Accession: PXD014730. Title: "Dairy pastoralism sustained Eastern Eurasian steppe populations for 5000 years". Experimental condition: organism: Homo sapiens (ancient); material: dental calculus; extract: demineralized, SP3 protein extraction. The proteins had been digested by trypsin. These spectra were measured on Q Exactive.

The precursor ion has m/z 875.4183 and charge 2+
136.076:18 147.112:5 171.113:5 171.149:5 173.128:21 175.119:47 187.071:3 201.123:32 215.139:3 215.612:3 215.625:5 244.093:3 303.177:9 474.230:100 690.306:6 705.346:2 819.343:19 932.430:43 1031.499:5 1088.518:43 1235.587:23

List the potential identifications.
SLADQFGVIETDPSDR, 0.99

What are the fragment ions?
175.119,y1
474.230,y4
690.306,y6
819.343,y7
932.430,y8
1031.499,y9
1088.518,y10
1235.587,y11
201.123,b2
173.128,a2
187.071,internal AD
244.093,internal DQ

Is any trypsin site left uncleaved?
Zero.

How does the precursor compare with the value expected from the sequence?
Computed m/z 875.4181, giving +0.2 ppm error.